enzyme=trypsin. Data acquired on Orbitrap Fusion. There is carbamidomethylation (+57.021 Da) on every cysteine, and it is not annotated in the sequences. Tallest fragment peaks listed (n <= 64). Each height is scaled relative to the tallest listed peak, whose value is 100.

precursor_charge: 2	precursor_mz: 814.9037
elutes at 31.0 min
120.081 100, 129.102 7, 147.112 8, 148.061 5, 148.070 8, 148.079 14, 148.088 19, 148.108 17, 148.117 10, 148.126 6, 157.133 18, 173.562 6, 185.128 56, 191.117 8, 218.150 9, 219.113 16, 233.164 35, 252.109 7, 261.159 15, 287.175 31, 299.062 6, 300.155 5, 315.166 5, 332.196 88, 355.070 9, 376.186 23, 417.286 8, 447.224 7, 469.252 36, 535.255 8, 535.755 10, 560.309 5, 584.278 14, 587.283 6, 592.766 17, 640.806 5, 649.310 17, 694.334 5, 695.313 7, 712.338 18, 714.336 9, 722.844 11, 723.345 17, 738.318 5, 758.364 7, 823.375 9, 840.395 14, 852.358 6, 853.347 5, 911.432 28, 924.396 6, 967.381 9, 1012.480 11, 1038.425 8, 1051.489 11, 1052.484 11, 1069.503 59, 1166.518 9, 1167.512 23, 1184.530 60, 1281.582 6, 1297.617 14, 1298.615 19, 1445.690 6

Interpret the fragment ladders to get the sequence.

The precursor has m/z 814.9037 and charge 2+, which gives a neutral mass of 1627.793 Da.

y ladder as read from the C-terminus, with water plus a proton (19.018) as the base:
y1 147.112: +128.094 = K
y2 218.150: +71.038 = A
y4 469.252: +251.102 = possibly H + N
y5 584.278: +115.026 = D
y6 712.338: +128.060 = Q
y7 840.395: +128.057 = Q
y8 911.432: +71.037 = A
y9 1012.480: +101.048 = T
y10 1069.503: +57.023 = G
y11 1184.530: +115.027 = tentatively D
From the end of the y ladder to the whole peptide (MH+): 444.27 = an unresolved gap

b ladder from the N-terminus, baseline proton = 1.007:
b2 185.128: +184.121 = possibly A + L/I
b3 332.196: +147.068 = F
b5 560.309: +228.113 = possibly D + L/I, or E + V, or M + P
b ion 1297.617: +737.308 = an unresolved gap
(MH+ - H2O) less the final b ion: 313.17 = an unresolved gap

Across the two ladders, b 332.196 to the complement of y 1184.530: 113.08 = L/I
Across the two ladders, b 1297.617 to the complement of y 469.252: 137.06 = H
Across the two ladders, b 1297.617 to the complement of y 218.150: 114.04 = N

Putting the steps together: [gap 184.121]FL[gap 115.027]GTAQQDHNAK. This is not a full sequence. L is written for L/I.

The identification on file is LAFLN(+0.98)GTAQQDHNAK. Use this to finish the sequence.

- LA: calculated 184.121, observed 184.121
- N(+0.98): calculated 115.027, observed 115.027
Whole peptide: calculated 1627.795 Da, measured 1627.793.

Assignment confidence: 0.99
Assigned peaks:
y1: 147.11
y2: 218.15
y4: 469.25
y5: 584.28
y6: 712.34
y7: 840.40
y8: 911.43
y9: 1012.48
y10: 1069.50
y10^2: 535.26
y11: 1184.53
y11^2: 592.77
y13^2: 722.84
y14^2: 758.36
b2: 185.13
b3: 332.20
b5: 560.31
b12: 1297.62
b12^2: 649.31
y1-H2O: 129.10
y3-NH3: 315.17
y6-NH3: 695.31
y7-NH3: 823.38
y10-H2O: 1051.49
y10-NH3: 1052.48
y11-H2O: 1166.52
y11-NH3: 1167.51
y13-NH3^2: 714.34
a2: 157.13
internal AF-CO: 191.12
internal AF: 219.11
internal FL-CO: 233.16
internal HN: 252.11
internal FL: 261.16
internal FLN(+0.98): 376.19
internal AFLN(+0.98): 447.22
immonium F: 120.08
y13^2 M+1: 723.35
b12 M+1: 1298.62